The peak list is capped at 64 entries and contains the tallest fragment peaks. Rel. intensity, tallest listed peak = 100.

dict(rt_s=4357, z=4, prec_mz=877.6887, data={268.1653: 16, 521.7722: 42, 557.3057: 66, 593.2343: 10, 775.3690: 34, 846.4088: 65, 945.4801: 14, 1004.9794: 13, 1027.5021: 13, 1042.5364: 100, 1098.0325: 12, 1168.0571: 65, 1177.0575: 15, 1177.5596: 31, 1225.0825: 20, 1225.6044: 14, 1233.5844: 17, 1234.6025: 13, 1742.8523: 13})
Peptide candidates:
#1 ETEVRPSDLIWSMVVHEGEGTIPVASMPGVER 90%
Modifications: none; Elemental formula: C152H243N41O50S2; Precursor error: +2.4 ppm; Share of listed intensity explained: 93%; Bonds covered: 10 of 31; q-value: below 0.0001; Species: Caulobacter vibrioides; Residues whose order the peaks leave open: E1-L9, I10-V15, H16-E17, G18-E19, G20-T21, S26-M27, P28-R32
Peaks accounted for: 268.1653 (int(PVA)) | 521.7722 (y10^2) | 557.3057 (y5) | 775.3690 (y7) | 846.4088 (y8) | 945.4801 (y9) | 1004.9794 (b17^2) | 1027.5021 (b9) | 1042.5364 (y10) | 1098.0325 (b19^2) | 1168.0571 (b21-H2O^2) | 1177.0575 (b21^2) | 1177.5596 (b21^2 iso1) | 1225.0825 (b22-NH3^2) | 1233.5844 (b22^2) | 1742.8523 (b15)

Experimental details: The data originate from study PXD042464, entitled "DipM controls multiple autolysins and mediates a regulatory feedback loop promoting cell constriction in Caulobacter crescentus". Species sampled: Caulobacter vibrioides. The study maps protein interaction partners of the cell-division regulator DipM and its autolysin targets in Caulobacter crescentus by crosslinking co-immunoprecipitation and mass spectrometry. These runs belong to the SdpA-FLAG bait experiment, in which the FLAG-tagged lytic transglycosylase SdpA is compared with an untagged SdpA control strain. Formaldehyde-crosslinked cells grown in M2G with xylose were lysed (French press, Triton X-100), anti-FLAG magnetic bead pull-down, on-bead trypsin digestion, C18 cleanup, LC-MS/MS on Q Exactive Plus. Sample details: strain: NA1000 derivative; material: cells; extract: anti-FLAG co-immunoprecipitation after formaldehyde crosslinking. Digestion was done with trypsin. The fragmentation method was HCD, and the measurements were made on Q Exactive Plus.